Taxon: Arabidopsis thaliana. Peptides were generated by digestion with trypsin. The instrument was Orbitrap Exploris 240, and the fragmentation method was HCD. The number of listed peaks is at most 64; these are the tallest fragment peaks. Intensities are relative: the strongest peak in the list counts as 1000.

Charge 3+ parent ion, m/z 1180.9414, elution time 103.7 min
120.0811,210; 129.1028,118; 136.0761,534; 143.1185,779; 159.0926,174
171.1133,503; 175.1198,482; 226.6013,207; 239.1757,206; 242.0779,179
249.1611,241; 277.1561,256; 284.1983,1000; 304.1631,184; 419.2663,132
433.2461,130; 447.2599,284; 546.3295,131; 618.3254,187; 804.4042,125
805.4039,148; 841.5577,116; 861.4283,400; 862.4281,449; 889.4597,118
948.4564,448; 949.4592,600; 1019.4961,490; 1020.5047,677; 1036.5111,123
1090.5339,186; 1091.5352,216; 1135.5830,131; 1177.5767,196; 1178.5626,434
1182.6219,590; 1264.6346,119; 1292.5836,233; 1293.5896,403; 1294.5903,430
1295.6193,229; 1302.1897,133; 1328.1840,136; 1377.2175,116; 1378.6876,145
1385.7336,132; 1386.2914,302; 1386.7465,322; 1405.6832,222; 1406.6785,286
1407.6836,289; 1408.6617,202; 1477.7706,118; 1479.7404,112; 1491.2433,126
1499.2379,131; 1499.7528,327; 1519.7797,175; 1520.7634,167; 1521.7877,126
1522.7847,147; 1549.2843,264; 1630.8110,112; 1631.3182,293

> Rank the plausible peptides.
GILYVDEVNLLDDHLVDVLLDSAASGWNTVER (99%)

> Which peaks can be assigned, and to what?
136.0761  immonium Y
143.1185  a2
159.0926  immonium W
171.1133  b2
175.1198  y1
249.1611  int. LY-CO
277.1561  int. LY
284.1983  b3
304.1631  y2
419.2663  a4
447.2599  b4
546.3295  b5
618.3254  y5
804.4042  y6
861.4283  y7
889.4597  b8
948.4564  y8
1019.4961  y9
1090.5339  y10
1091.5352  y10 isotope
1177.5767  y11
1182.6219  b21++
1292.5836  y12
1405.6832  y13
1406.6785  y13 isotope
1407.6836  y13 2nd isotope

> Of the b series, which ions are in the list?
b2, b3, b4, b5, b8 and b21.

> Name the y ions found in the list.
y1, y2, y5, y6, y7, y8, y9, y10, y11, y12 and y13.

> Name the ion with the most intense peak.
The identity of the m/z 284.1983 peak is b3: the first 3 residues (GIL), charge 1+.

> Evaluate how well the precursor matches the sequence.
theoretical_mz=1180.9334; error=+6.8 ppm.